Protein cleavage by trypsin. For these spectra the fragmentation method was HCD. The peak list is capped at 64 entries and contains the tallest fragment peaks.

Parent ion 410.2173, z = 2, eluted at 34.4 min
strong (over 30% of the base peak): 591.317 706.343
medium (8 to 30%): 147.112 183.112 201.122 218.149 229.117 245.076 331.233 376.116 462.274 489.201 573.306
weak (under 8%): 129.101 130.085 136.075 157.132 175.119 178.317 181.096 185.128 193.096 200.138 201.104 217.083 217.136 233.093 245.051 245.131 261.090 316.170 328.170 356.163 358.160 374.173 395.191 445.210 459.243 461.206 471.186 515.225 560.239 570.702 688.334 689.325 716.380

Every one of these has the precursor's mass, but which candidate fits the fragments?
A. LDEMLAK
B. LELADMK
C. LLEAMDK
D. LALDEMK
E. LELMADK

Answer: A
b and y ions with a match: 9 for A, 2 for B, 2 for C, 3 for D and 2 for E.

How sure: firm
Fragment ions: 129.101 [y1-H2O], 130.085 [y1-NH3], 147.112 [y1], 157.132 [internal LA-CO], 185.128 [internal LA], 200.138 [y2-H2O], 201.122 [a2], 217.083 [internal DE-CO], 217.136 [internal ML-CO], 218.149 [y2], 229.117 [b2], 233.093 [internal EM-CO], 245.076 [internal DE], 245.131 [internal ML], 261.090 [internal EM], 316.170 [internal MLA], 331.233 [y3], 356.163 [internal EML-H2O], 358.160 [b3], 374.173 [internal EML], 376.116 [internal DEM], 445.210 [internal EMLA], 461.206 [a4], 462.274 [y4], 471.186 [b4-H2O], 489.201 [b4], 573.306 [y5-H2O], 591.317 [y5], 688.334 [y6-H2O], 706.343 [y6]